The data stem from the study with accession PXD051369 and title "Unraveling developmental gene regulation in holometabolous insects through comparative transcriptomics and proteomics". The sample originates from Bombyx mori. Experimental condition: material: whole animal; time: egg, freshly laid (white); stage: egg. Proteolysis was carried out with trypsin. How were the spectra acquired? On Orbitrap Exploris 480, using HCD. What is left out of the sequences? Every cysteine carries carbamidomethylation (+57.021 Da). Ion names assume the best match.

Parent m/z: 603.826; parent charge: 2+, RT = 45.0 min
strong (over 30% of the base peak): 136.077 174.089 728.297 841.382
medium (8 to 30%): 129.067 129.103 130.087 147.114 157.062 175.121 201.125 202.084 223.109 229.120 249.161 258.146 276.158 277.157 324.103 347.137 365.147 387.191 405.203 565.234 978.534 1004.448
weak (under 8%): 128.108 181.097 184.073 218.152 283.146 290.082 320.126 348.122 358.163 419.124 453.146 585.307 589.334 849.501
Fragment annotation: 147.114 y1; 218.152 y2; 589.334 y5; 978.534 y8; 229.120 b2; 358.163 b3; 129.103 y1-H2O; 130.087 y1-NH3; 201.125 a2
Putative peptide: VEEFLKNEAK
Match probability: 90%
Mods: none
Chemical formula: C54H87N13O18
Calculated monoisotopic mass: 1205.6292 Da
Share of listed intensity explained: 19%
Species: Bombyx mori
Neutral mass: 1205.637 Da
Probable second peptide in the scan: NSYIYCEEK [z=2] - 202.084 b2; 276.158 y2; 365.147 b3; 405.203 y3; 565.234 y4; 728.297 y5; 841.382 y6; 1004.448 y7